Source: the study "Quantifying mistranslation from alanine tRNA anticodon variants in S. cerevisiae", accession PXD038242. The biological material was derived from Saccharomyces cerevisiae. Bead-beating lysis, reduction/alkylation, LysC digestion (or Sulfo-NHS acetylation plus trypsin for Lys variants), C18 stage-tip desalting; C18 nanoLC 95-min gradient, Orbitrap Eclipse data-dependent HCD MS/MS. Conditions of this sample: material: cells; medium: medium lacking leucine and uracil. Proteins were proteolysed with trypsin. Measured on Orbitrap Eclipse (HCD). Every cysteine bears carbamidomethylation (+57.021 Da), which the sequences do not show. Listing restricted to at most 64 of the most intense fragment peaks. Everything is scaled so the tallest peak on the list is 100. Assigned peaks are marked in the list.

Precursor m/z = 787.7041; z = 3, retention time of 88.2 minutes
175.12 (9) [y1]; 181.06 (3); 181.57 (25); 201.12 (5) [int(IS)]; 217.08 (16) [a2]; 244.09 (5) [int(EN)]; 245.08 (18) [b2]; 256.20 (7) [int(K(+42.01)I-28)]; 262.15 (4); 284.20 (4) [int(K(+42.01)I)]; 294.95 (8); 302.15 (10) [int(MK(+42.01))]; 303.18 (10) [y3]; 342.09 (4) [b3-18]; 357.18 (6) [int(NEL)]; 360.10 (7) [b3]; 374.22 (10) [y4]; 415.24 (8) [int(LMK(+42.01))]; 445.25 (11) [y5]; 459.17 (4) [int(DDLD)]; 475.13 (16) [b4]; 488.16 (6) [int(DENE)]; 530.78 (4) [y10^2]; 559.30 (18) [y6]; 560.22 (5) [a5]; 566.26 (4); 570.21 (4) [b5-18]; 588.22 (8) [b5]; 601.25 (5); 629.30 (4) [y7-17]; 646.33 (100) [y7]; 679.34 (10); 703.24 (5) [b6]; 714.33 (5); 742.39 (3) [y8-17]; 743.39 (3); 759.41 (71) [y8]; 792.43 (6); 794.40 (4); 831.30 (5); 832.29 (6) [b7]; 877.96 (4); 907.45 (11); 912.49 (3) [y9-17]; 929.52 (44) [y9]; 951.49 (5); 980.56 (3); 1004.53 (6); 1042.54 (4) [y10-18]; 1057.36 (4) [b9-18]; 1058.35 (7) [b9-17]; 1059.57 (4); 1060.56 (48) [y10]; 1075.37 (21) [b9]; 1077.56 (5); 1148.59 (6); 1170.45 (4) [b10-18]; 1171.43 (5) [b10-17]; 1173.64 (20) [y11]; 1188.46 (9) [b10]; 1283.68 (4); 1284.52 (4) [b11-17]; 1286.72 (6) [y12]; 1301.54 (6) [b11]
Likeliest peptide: DEDDLDENELLMK(+42.01)ISNAAGAR
Conf.: 0.99
Modified residues: acetylation on K13; Molecular formula: C96H157N27O40S; Calculated mass: 2360.0802 Da; Error: +4.4 ppm; Share of listed intensity explained: 81%; Bonds covered: 17 of 20; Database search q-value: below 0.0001; Protein match: Actin-binding protein (ABP1, P15891); Neutral mass: 2360.090 Da; Order taken from the database: D1-E2, N8-E9, G19-A20